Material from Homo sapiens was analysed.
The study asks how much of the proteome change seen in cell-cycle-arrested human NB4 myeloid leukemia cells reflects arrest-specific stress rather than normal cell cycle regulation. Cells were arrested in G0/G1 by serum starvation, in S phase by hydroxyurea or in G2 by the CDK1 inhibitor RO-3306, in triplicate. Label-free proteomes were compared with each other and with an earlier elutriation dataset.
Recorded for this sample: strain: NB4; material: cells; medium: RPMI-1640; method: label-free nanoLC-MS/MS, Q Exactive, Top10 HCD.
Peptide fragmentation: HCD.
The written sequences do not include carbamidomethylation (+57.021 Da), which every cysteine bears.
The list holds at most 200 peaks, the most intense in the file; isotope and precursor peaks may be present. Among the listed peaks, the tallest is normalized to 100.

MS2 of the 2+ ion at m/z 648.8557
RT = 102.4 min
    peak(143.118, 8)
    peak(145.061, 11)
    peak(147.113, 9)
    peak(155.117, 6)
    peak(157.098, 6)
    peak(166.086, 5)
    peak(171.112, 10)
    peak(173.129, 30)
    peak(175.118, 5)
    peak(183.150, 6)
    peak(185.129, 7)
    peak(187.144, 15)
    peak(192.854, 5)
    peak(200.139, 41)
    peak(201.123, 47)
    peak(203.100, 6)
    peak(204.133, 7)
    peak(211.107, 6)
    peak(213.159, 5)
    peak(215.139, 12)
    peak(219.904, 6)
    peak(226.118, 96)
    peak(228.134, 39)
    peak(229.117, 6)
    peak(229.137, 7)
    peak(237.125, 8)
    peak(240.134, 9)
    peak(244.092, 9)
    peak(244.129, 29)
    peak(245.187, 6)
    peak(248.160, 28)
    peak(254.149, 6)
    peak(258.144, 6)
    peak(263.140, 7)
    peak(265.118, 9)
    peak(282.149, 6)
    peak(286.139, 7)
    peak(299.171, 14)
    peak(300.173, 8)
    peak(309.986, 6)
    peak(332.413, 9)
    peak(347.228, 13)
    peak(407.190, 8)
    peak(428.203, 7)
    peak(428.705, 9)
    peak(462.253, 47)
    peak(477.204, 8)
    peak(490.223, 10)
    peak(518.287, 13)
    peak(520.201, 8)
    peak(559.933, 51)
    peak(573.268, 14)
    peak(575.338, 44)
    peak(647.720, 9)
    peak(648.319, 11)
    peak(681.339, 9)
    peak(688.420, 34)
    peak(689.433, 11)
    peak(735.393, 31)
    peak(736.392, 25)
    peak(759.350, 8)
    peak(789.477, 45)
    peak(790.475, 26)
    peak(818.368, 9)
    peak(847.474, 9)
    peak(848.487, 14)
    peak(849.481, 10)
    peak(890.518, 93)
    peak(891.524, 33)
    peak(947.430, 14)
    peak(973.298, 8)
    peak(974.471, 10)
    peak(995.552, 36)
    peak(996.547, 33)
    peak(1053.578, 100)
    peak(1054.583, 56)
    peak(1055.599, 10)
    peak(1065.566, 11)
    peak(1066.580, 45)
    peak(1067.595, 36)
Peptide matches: {"(carb)-TVYTTLIDVTK": "near certain, 99%"}
Modified residues: carbamylation on the N-terminus | Explained intensity: 54% | Bond coverage: 10 of 10 | Source protein: Acid ceramidase (ASAH1, Q13510) | Species: Homo sapiens | Precursor neutral mass: 1295.697 Da | Residues whose order the peaks leave open: none
Marked peaks: b1 at 145.061; y1 at 147.113; int VT-CO at 173.129; int TL-CO at 187.144; int VT at 201.123; int TT at 203.100; int TL at 215.139; b2-H2O at 226.118; int ID at 229.117; int YT-CO at 237.125; b2 at 244.129; y2 at 248.160; int VY at 263.140; int YT at 265.118; y3 at 347.228; b3 at 407.190; y4 at 462.253; b4-H2O at 490.223; y9-H2O^2+ at 518.287; y5 at 575.338; y6 at 688.420; y7 at 789.477; y7 13C at 790.475; y8 at 890.518; y8 13C at 891.524; y9 at 1053.578; y9 13C at 1054.583